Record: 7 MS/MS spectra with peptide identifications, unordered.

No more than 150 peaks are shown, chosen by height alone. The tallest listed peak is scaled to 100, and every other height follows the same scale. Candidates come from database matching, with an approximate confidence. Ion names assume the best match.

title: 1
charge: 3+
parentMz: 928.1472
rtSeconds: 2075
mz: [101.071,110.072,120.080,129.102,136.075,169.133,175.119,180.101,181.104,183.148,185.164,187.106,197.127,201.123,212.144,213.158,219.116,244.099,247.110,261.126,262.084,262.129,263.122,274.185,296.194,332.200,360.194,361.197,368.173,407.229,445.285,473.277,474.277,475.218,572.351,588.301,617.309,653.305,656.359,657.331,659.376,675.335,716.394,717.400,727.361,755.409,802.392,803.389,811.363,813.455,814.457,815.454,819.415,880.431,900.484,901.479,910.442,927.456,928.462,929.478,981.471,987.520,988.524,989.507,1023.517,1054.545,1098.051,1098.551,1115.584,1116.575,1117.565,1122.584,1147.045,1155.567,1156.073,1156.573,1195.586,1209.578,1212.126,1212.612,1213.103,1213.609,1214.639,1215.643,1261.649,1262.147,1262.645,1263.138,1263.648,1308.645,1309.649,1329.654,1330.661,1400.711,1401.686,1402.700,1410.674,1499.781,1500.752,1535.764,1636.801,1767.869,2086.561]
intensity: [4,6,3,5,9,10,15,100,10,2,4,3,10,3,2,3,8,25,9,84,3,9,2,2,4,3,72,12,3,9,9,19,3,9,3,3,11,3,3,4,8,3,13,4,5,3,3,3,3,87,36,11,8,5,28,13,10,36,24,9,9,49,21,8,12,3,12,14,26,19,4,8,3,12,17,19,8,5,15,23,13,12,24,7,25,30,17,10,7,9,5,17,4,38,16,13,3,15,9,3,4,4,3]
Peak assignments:
175.12,y1
274.19,y2
572.35,y5
659.38,y6
716.39,y7
813.46,y8
407.23,y8(2+)
900.48,y9
987.52,y10
1115.58,y11
1214.64,y12
1329.65,y13
1400.71,y14
1499.78,y15
1636.80,y16
1767.87,y17
1054.55,y20(2+)
1098.05,y21(2+)
1212.13,y23(2+)
1261.65,y24(2+)
261.13,b2
360.19,b3
473.28,b4
588.30,b5
675.34,b6
1155.57,b22(2+)
989.51,y19-NH3(2+)
197.13,b2-CH4SO
296.19,b3-CH4SO
657.33,b6-H2O
1147.05,b22-NH3(2+)
332.20,a3
445.29,a4
185.16,internal VI-CO
187.11,internal SV
201.12,internal SI
213.16,internal VI
219.12,internal M(ox)V-CO
247.11,internal M(ox)V
368.17,internal VMH
475.22,internal M(ox)VID
101.07,imm. Q
110.07,imm. H
262.13,b2 isotope
361.20,b3 isotope
474.28,b4 isotope
717.40,y7 isotope
814.46,y8 isotope
815.45,y8 2nd isotope
901.48,y9 isotope
988.52,y10 isotope
1098.55,y21(2+) isotope
1156.07,b22(2+) isotope
1156.57,b22(2+) 2nd isotope
1215.64,y12 isotope
1262.15,y24(2+) isotope
1262.65,y24(2+) 2nd isotope
1263.14,y24(2+) 3rd isotope
1330.66,y13 isotope
Best hit: IM(ox)VIDSIQVMHVADVQSSPGSVAQVR
Confidence: 99%
Share of listed intensity explained: 66%
Protein match: DNA repair protein RadA (radA, Q9KPM4)
Taxon: Vibrio cholerae
Precursor neutral mass: 2781.420 Da
Stretches of unproven order: I1-M2, I7-V9, A23-Q24

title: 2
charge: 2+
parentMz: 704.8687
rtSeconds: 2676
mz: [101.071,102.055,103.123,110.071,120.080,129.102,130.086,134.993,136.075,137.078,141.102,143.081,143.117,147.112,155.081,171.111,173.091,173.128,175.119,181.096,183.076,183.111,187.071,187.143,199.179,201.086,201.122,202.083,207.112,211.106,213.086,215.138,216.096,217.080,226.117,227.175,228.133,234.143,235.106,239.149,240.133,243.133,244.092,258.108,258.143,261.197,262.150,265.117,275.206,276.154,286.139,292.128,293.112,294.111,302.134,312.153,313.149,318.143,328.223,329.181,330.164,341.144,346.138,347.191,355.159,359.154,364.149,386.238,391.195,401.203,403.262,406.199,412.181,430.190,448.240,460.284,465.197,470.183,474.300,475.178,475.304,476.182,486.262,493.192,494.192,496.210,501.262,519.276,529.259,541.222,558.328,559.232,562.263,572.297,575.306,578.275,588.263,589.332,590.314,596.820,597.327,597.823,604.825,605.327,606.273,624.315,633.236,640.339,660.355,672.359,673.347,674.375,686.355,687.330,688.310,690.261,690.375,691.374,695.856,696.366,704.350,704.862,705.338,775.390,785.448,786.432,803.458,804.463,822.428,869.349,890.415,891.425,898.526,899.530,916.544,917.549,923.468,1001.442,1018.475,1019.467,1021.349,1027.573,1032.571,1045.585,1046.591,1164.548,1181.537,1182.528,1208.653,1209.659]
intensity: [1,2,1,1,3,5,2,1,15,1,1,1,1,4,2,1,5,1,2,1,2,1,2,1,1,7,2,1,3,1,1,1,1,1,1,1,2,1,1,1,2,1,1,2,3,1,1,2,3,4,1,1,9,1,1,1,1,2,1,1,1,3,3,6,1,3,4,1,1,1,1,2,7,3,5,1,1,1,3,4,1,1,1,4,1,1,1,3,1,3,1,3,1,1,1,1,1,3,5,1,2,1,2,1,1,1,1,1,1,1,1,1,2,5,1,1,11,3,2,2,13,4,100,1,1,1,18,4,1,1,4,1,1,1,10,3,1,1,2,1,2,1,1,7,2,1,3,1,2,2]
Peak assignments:
147.11,y1
275.21,y2
403.26,y3
474.30,y4
589.33,y5
690.38,y6
803.46,y7
916.54,y8
1045.59,y9
1208.65,y10
604.83,y10(2+)
640.34,y11(2+)
201.09,b2
364.15,b3
493.19,b4
606.27,b5
129.10,y1-H2O
130.09,y1-NH3
386.24,y3-NH3
572.30,y5-NH3
672.36,y6-H2O
673.35,y6-NH3
785.45,y7-H2O
786.43,y7-NH3
898.53,y8-H2O
1027.57,y9-H2O
183.08,b2-H2O
346.14,b3-H2O
475.18,b4-H2O
588.26,b5-H2O
102.06,a1
173.09,a2
465.20,a4
695.86,p-H2O(2+)
704.86,p(2+)
187.07,internal DA
187.14,internal LT-CO
199.18,internal IL-CO
207.11,internal AY-CO
215.14,internal LT
217.08,internal TD
227.18,internal IL
235.11,internal AY
243.13,internal EI
265.12,internal YE-CO
293.11,internal YE
312.15,internal LTD-H2O
328.22,internal ILT
330.16,internal LTD
401.20,internal LTDA
406.20,internal YEI
519.28,internal YEIL
101.07,imm. Q
136.08,imm. Y
137.08,imm. Y isotope
475.30,y4 isotope
476.18,b4-H2O isotope
494.19,b4 isotope
605.33,y10(2+) isotope
691.37,y6 isotope
804.46,y7 isotope
899.53,y8-H2O isotope
917.55,y8 isotope
1046.59,y9 isotope
1209.66,y10 isotope
Best hit: EAYEILTDAQKK
Confidence: 99%
Share of listed intensity explained: 43%
Protein match: Chaperone protein DnaJ (dnaJ, O34242)
Taxon: Vibrio cholerae
Precursor neutral mass: 1407.723 Da
Stretches of unproven order: none

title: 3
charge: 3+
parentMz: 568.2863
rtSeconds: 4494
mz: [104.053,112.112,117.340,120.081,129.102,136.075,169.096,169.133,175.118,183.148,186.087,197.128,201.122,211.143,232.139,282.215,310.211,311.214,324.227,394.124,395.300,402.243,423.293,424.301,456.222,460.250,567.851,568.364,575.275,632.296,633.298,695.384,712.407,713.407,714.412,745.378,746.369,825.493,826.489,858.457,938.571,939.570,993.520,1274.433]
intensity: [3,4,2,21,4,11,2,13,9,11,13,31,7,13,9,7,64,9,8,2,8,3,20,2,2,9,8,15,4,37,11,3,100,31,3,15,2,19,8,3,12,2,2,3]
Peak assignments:
175.12,y1
232.14,y2
460.25,y4
575.28,y5
632.30,y6
745.38,y7
858.46,y8
186.09,b2
104.05,imm. M
633.30,y6 isotope
Best hit: ANVSEVMNLIGDVEGR
Confidence: 99%
Share of listed intensity explained: 20%
Protein match: Ribose-phosphate pyrophosphokinase (prs, Q9KQ22)
Taxon: Vibrio cholerae
Precursor neutral mass: 1701.837 Da
Stretches of unproven order: A1-N2, V3-N8, V13-E14

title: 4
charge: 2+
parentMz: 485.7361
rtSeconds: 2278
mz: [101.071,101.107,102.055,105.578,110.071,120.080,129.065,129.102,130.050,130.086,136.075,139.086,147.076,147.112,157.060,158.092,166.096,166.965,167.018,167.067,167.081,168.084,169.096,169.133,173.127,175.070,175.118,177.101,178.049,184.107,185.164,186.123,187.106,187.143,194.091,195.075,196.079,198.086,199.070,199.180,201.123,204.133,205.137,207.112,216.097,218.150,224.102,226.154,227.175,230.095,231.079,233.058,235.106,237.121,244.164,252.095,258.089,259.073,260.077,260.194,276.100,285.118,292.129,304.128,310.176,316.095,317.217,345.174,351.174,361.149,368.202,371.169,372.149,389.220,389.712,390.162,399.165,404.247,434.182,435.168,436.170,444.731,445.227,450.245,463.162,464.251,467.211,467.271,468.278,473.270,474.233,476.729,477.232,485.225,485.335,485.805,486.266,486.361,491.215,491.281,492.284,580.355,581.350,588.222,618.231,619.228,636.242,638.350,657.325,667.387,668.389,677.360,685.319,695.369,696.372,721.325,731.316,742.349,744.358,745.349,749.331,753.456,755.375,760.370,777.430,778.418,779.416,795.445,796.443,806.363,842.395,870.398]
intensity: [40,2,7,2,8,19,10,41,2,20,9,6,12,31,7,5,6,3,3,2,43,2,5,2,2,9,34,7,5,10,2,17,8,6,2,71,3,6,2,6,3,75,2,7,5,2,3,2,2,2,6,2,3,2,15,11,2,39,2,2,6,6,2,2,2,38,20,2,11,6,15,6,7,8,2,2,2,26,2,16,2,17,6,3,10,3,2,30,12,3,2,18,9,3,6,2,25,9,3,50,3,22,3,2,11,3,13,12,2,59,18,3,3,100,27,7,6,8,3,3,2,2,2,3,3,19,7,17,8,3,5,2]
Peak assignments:
147.11,y1
204.13,y2
317.22,y3
404.25,y4
491.28,y5
638.35,y6
695.37,y7
276.10,b2
129.10,y1-H2O
130.09,y1-NH3
186.12,y2-H2O
187.11,y2-NH3
473.27,y5-H2O
677.36,y7-H2O
258.09,b2-H2O
259.07,b2-NH3
316.10,b3-NH3
463.16,b4-NH3
636.24,b6-H2O
749.33,b7-H2O
101.07,a1
476.73,p-H2O(2+)
147.08,internal SS-CO
157.06,internal SS-H2O
173.13,internal SL-CO
175.07,internal SS
201.12,internal SL
207.11,internal FS-CO
235.11,internal FS
292.13,internal GFS
345.17,internal SSLG
101.11,imm. K
120.08,imm. F
205.14,y2 isotope
260.08,b2-NH3 isotope
477.23,p-H2O(2+) isotope
492.28,y5 isotope
696.37,y7 isotope
Best hit: QM(ox)GFSSLGK
Confidence: 99%
Share of listed intensity explained: 47%
Protein match: Acetyltransferase RfbO, CysE/LacA/LpxA/NodL family (VC_0252, H9L4Q4)
Taxon: Vibrio cholerae
Precursor neutral mass: 969.458 Da
Stretches of unproven order: Q1-M2

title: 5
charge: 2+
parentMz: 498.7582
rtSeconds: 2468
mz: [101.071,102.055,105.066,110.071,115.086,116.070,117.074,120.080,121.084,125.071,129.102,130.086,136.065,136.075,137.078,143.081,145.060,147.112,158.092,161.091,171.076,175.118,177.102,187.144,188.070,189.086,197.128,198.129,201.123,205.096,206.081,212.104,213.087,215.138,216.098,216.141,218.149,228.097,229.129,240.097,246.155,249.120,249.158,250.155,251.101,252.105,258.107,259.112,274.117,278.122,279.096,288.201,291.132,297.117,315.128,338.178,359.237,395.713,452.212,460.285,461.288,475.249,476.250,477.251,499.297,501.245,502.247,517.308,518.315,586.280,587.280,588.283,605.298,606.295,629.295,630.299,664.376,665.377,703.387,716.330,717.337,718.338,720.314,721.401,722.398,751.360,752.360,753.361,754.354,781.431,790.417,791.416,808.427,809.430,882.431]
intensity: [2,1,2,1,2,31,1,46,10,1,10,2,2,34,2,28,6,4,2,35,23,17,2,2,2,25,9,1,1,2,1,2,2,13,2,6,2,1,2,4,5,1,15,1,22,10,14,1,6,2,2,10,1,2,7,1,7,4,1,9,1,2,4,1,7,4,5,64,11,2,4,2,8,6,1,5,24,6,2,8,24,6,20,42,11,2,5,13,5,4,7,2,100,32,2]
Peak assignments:
175.12,y1
246.16,y2
359.24,y3
460.29,y4
517.31,y5
664.38,y6
721.40,y7
808.43,y8
189.09,b2
751.36,b8
158.09,y1-NH3
229.13,y2-NH3
250.16,y5-H2O(2+)
703.39,y7-H2O
790.42,y8-H2O
395.71,y8-H2O(2+)
171.08,b2-H2O
258.11,b3-H2O
315.13,b4-H2O
161.09,a2
145.06,internal SG
177.10,internal GF-CO
187.14,internal TI-CO
197.13,internal TI-H2O
205.10,internal GF
215.14,internal TI
120.08,imm. F
121.08,imm. F isotope
259.11,b3-H2O isotope
461.29,y4 isotope
518.32,y5 isotope
665.38,y6 isotope
722.40,y7 isotope
791.42,y8-H2O isotope
809.43,y8 isotope
Best hit: STSGFGTIAR
Confidence: 99%
Share of listed intensity explained: 60%
Protein match: Corrinoid adenosyltransferase (VC_1040, Q9KT65)
Taxon: Vibrio cholerae
Precursor neutral mass: 995.502 Da
Stretches of unproven order: S1-T2

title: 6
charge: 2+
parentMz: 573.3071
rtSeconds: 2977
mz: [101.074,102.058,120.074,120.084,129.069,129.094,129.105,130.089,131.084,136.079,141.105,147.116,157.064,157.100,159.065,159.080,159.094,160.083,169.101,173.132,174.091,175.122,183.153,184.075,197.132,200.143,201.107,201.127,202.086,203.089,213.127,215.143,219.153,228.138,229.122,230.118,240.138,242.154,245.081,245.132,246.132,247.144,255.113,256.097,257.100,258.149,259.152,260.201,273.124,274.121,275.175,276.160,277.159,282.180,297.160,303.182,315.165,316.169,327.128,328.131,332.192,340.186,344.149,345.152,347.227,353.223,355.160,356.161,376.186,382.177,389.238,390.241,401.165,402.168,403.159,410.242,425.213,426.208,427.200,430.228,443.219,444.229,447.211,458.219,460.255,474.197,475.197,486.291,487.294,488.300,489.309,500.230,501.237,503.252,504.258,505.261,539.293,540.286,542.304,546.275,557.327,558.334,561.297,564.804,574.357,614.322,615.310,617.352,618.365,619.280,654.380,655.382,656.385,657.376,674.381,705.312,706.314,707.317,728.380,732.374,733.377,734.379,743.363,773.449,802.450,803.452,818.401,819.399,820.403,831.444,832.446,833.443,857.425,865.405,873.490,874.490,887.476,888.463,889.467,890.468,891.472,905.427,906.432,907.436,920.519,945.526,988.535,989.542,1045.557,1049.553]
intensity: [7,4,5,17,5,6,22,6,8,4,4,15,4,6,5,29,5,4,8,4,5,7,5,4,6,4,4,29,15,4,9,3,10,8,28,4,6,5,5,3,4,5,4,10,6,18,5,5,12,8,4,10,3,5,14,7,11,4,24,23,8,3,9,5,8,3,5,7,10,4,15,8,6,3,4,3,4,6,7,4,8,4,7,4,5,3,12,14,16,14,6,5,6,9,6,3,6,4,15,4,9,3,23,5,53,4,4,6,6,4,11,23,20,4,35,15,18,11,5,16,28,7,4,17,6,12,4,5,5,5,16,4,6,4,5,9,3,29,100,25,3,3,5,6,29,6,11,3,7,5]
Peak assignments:
389.24,y3
617.35,y5
732.37,y6
831.44,y7
888.46,y8
315.17,b4
316.17,b4 isotope
390.24,y3 isotope
Best hit: TGVGVDEVLEK
Confidence: 90%
Share of listed intensity explained: 7%
Protein match: Elongation factor 4 (lepA, Q9KPB0)
Taxon: Vibrio cholerae
Precursor neutral mass: 1144.600 Da
Stretches of unproven order: T1-V3, E7-V8, L9-K11

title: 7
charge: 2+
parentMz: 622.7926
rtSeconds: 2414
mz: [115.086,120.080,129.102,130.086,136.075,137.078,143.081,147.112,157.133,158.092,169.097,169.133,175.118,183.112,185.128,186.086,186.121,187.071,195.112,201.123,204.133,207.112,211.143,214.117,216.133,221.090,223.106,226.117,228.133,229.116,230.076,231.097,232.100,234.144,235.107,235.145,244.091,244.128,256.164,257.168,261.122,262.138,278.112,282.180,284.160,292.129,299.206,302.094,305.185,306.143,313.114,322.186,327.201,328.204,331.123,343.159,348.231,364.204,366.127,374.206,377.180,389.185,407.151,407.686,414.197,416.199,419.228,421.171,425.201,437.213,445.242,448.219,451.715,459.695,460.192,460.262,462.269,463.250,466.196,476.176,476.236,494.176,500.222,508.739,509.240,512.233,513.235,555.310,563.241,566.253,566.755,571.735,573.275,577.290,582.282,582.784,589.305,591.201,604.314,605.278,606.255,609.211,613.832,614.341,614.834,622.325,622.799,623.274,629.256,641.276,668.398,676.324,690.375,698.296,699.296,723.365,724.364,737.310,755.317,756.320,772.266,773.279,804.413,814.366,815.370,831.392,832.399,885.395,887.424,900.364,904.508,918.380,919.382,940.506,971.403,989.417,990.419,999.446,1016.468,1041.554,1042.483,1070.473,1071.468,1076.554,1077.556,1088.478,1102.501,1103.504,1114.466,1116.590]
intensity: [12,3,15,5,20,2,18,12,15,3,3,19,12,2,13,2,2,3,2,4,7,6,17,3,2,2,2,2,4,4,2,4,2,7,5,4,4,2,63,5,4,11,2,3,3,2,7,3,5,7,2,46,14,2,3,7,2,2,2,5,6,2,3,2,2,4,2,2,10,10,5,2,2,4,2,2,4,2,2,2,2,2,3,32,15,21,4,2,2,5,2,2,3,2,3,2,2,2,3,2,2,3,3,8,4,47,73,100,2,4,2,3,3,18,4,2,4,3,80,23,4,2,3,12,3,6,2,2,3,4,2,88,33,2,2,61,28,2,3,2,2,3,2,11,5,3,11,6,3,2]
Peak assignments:
147.11,y1
262.14,y2
425.20,y3
512.23,y4
641.28,y5
698.30,y6
755.32,y7
918.38,y8
459.70,y8(2+)
989.42,y9
1102.50,y10
143.08,b2
256.16,b3
327.20,b4
129.10,y1-H2O
130.09,y1-NH3
244.13,y2-H2O
737.31,y7-H2O
900.36,y8-H2O
971.40,y9-H2O
115.09,a2
299.21,a4
157.13,internal AL-CO
185.13,internal AL
187.07,internal GE
207.11,internal AY-CO
221.09,internal YG
235.11,internal AY
244.09,internal GGE
278.11,internal YGG
292.13,internal AYG
331.12,internal GGES
366.13,internal SYD
419.23,internal ALAY
136.08,imm. Y
137.08,imm. Y isotope
257.17,b3 isotope
328.20,b4 isotope
513.24,y4 isotope
699.30,y6 isotope
756.32,y7 isotope
919.38,y8 isotope
990.42,y9 isotope
1103.50,y10 isotope
Best hit: AALAYGGESYDK
Confidence: 99%
Share of listed intensity explained: 49%
Protein match: ATP-dependent RNA helicase RhlB (rhlB, Q9KV52)
Taxon: Vibrio cholerae
Precursor neutral mass: 1243.571 Da
Stretches of unproven order: none

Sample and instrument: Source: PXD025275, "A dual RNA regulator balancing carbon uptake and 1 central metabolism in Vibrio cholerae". The origin of the sample is Vibrio cholerae O1 biovar El Tor str. N16961. Sample details: material: cell lysate immunoprecipitate; genotype: wild type with SPA-tagged vcdP over-expression plasmid; treatment: anti-FLAG pull-down; medium: LB; time: mid-log phase. The digesting enzyme was trypsin. Instrument: Q Exactive Plus; fragmentation: HCD.